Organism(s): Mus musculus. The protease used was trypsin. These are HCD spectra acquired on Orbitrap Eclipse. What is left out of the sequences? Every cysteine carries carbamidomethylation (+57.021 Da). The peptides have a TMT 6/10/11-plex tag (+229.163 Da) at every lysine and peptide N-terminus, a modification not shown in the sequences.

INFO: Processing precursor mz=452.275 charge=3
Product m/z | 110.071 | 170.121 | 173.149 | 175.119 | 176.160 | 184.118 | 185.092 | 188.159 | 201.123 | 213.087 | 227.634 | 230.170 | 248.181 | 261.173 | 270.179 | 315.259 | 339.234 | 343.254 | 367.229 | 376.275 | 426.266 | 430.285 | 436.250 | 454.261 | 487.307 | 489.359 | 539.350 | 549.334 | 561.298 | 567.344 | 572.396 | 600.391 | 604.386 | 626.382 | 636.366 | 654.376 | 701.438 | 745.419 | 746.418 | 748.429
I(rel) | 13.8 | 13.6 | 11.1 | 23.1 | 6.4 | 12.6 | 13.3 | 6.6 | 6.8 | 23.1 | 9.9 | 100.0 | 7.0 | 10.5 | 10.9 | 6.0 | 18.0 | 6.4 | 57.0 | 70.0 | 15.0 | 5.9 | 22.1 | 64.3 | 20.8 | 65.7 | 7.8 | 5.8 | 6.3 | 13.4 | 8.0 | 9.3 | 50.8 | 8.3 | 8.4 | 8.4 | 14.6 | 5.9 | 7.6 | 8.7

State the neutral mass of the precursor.
1353.803 Da; that is (m/z − 1.00728) times 3.

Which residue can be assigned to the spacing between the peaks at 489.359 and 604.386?
The match is aspartate (D): gap 115.027, residue mass 115.027.

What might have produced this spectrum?
HSLSPDLK 99%

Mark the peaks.
230.170 whole tag; 376.275 y_1+; 489.359 y_2+; 454.261 b_2+; 367.229 b_1+; 604.386 y_3+; 213.087 internal PD; 436.250 b_2-H2O+; 339.234 a_1+; 426.266 a_2+; 701.438 y_4+; 110.071 immonium H; 567.344 b_3+; 185.092 internal SP; 184.118 b_1++; 227.634 b_2++; 654.376 b_4+; 636.366 b_4-H2O+; 626.382 a_4+; 539.350 a_3+; 201.123 internal SL; 549.334 b_3-H2O+

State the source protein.
Inactive dipeptidyl peptidase 10 (Dpp10, Q6NXK7), residues 131 to 138.

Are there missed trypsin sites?
Count: 0.